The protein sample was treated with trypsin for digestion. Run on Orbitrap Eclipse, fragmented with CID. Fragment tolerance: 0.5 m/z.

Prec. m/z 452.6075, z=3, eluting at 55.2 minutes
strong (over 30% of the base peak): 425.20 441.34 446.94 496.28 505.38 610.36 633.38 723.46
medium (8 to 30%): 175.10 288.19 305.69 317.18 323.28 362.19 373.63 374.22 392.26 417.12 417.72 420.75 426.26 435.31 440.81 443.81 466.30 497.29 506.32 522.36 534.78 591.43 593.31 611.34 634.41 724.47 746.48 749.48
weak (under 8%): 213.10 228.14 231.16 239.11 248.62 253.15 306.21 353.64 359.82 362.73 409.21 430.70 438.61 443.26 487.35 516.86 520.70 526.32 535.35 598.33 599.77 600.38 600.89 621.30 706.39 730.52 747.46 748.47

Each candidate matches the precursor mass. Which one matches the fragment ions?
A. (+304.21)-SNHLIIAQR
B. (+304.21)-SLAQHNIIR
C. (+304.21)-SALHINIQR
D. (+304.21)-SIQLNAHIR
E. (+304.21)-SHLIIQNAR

Option D, (+304.21)-SIQLNAHIR. The matched b and y ions number 9 for A, 8 for B, 4 for C, 17 for D and 5 for E.

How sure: 99%
Annotated peaks: 175.10 (y1), 213.10 (y3++), 248.62 (y4++), 288.19 (y2), 305.69 (y5++), 362.19 (y6++), 374.22 (b4++), 392.26 (b1), 425.20 (y3), 446.94 (parent-H2O+++), 466.30 (b6++), 487.35 (b2-H2O), 496.28 (y4), 497.29 (y4 13C), 505.38 (b2), 506.32 (b2 13C), 534.78 (b7++), 591.43 (b8++), 593.31 (y5-NH3), 610.36 (y5), 611.34 (y5 13C), 633.38 (b3), 634.41 (b3 13C), 706.39 (y6-NH3), 723.46 (y6), 724.47 (y6 13C), 746.48 (b4)